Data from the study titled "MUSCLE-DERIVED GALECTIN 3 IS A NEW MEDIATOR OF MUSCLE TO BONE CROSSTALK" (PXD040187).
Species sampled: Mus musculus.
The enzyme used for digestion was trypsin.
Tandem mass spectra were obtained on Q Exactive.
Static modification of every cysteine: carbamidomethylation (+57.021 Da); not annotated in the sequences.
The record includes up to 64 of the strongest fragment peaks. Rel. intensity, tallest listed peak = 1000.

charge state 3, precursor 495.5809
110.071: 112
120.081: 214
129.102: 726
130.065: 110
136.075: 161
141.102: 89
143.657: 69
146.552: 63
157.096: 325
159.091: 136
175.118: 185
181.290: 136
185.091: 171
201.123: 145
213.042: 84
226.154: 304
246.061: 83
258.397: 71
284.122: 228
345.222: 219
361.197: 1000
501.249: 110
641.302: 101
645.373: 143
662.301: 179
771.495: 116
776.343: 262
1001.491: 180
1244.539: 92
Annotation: 157.096 a2; 159.091 imm. W; 175.118 y1; 185.091 b2; 226.154 int(PK); 284.122 int(PAD); 361.197 y2; 501.249 y7++; 641.302 int(PKNWD); 662.301 y4; 776.343 y5; 1001.491 y7
Possible peptides: {"SPADLPKNWDWR": "99%"}
Calculated mass: 1483.7208 Da
Precursor mass error: +0.0 ppm
Matched intensity: 55%
Neutral mass: 1483.721 Da
Termini: one end was not made by the enzyme